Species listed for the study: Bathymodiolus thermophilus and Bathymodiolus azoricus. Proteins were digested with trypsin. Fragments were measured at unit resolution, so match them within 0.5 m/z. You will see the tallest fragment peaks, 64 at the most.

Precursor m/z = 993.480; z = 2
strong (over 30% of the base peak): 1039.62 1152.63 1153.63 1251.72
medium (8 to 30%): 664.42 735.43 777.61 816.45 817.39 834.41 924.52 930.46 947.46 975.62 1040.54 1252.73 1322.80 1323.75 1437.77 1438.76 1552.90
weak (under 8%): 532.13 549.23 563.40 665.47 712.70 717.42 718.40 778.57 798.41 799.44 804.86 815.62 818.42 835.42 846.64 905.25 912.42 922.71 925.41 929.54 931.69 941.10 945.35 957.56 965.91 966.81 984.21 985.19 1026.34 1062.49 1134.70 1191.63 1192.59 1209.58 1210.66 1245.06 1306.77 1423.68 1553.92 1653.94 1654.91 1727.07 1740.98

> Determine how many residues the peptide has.
The peptide has 17 residues.

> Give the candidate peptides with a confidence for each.
MNSTDWVLDFLTTDSLK - 0.99

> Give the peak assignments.
ion	m/z
b5	549.23
y5	563.40
y6	664.42
y6 isotope	665.47
b6-H2O	717.42
b6-NH3	718.40
b6	735.43
y7	777.61
y7 isotope	778.57
b7-H2O	816.45
b7-NH3	817.39
b7-NH3 isotope	818.42
b7	834.41
b7 isotope	835.42
y8	924.52
y8 isotope	925.41
b8-H2O	929.54
b8-NH3	930.46
b8	947.46
y9	1039.62
y9 isotope	1040.54
b9	1062.49
y10-H2O	1134.70
y10	1152.63
y10 isotope	1153.63
b10-H2O	1191.63
b10-NH3	1192.59
b10	1209.58
y11	1251.72
y11 isotope	1252.73
b11	1322.80
b11 isotope	1323.75
b12	1423.68
y12	1437.77
y12 isotope	1438.76
y13	1552.90
y13 isotope	1553.92
y14	1653.94
y14 isotope	1654.91
y15	1740.98

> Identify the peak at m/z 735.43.
m/z 735.43: b6, the first 6 residues (MNSTDW), charge 1+.

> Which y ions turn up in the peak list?
y5, y6, y7, y8, y9, y10, y11, y12, y13, y14 and y15.

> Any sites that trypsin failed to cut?
None present.